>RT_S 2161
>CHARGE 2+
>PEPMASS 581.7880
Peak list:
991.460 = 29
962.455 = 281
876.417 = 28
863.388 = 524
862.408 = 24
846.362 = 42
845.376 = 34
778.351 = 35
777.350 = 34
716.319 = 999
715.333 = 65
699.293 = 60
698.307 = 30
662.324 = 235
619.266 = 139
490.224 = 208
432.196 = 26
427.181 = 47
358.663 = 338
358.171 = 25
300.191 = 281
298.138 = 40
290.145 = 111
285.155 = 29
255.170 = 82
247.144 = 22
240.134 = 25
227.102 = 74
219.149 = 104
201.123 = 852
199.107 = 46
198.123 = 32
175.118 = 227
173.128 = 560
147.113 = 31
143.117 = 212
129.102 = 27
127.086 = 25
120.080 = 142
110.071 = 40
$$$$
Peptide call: SLVFPEAEN[Deamidated]R
Posterior probability: 99%
Molecular formula: C51H79N13O18 | Theoretical neutral mass: 1161.5666 Da | Share of listed intensity explained: 84% | Cleavages seen: 7 of 9 | Precursor neutral mass: 1161.561 Da | Stretches of unproven order: S1-L2, A7-E8
Assignments: 175.118 [y1] | 290.145 [y2] | 490.224 [y4] | 619.266 [y5] | 716.319 [y6] | 358.663 [y6++] | 863.388 [y7] | 432.196 [y7++] | 962.455 [y8] | 201.123 [b2] | 300.191 [b3] | 698.307 [y6-H2O] | 699.293 [y6-NH3] | 845.376 [y7-H2O] | 846.362 [y7-NH3] | 173.128 [a2] | 199.107 [int. PE-CO] | 219.149 [int. VF-CO] | 227.102 [int. PE] | 247.144 [int. VF] | 298.138 [int. PEA] | 427.181 [int. PEAE] | 120.080 [imm F]

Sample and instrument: Source species: Homo sapiens. Experimental condition: clinical group: histologically normal; time: adult; material: liver; extract: basic reversed-phase peptide fractionation; method: basic reversed-phase fractionation, LTQ Orbitrap Velos; fraction: 14. The digesting enzyme was trypsin. Ions fragmented via HCD.